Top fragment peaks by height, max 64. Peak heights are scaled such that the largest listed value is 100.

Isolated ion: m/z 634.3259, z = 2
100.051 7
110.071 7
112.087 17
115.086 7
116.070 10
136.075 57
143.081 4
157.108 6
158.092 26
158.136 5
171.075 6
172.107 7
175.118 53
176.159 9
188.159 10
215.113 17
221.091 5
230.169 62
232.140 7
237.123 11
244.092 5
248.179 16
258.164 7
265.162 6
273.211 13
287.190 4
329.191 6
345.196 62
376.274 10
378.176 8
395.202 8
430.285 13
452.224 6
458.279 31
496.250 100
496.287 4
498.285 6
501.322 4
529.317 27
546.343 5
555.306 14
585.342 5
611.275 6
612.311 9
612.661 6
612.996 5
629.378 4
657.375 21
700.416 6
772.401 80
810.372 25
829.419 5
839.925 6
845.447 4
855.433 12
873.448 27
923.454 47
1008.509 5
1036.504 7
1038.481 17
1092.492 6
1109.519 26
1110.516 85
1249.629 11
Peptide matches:
1) (+229.16)-DIAQDTYGR 99%
Elemental formula: C51[13C]4H87N14[15N]O19; Calculated monoisotopic mass: 1266.6407 Da; Backbone bonds with an ion: 8 of 8; Protein match: PUM-HD domain-containing protein (NEMVEDRAFT_v1g184407, A7S171); Protein positions: 416-424; Neutral mass: 1266.637 Da; Stretches of unproven order: none
What each peak is:
496.250,y4
772.401,b5
345.196,b1
230.169,cleaved tag
136.075,immonium Y
175.118,y1
923.454,y8
458.279,b2
529.317,b3
873.448,b6
158.092,y1-NH3
810.372,y7
657.375,b4
215.113,y2-NH3
112.087,immonium R-NH3
430.285,a2
855.433,b6-H2O
378.176,y3-NH3
395.202,y3
1036.504,b7
232.140,y2
611.275,y5
157.108,y1-H2O
244.092,internal QD
221.091,internal YG
629.378,a4
501.322,a3

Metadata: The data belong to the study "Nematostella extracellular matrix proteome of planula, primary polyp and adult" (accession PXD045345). Sampled organism(s): Nematostella vectensis. enzyme=trypsin. The instrument in this experiment was Q Exactive.